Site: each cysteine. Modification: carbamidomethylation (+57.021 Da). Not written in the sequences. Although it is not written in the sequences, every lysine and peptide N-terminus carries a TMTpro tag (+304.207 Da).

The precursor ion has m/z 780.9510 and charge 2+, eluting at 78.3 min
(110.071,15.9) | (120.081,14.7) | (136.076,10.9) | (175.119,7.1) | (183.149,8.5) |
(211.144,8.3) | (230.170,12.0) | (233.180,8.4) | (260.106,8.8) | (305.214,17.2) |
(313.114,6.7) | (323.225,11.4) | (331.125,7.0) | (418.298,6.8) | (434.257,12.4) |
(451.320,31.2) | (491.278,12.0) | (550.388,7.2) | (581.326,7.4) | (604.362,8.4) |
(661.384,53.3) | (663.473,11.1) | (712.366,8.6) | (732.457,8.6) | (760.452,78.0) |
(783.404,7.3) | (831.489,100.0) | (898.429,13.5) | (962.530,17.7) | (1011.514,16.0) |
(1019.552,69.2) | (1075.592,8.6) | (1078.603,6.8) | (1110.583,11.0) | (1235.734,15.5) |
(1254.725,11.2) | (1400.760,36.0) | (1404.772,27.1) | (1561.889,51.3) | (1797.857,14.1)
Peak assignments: 451.320 [y1], 550.388 [y2], 663.473 [y3], 434.257 [b1], 581.326 [b2], 712.366 [b3], 783.404 [b4], 898.429 [b5], 1011.514 [b6], 1110.583 [b7], 120.081 [imm(F)], 305.214 [tag ion]
Candidates, best first:
1) EFMADLVK (confidence 0.99)
Modified residues: only the fixed ones
Theoretical neutral mass: 1559.8878 Da
Precursor mass error: -0.3 ppm
Explained intensity: 20%
Backbone bonds with an ion: 7 of 7
Source protein: Metallophosphoesterase MPPED2 (Mpped2, B1WBP0)
Protein's organism: Rattus norvegicus
Precursor neutral mass: 1559.887 Da
Residues whose order the peaks leave open: none

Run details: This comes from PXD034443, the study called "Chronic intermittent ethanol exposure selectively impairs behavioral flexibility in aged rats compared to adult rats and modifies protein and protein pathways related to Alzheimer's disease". The sample is from Rattus norvegicus. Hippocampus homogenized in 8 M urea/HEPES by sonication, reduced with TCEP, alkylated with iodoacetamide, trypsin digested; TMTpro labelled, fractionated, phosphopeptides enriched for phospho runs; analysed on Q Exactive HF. Proteolytic enzyme: trypsin. Instrument used: Q Exactive HF.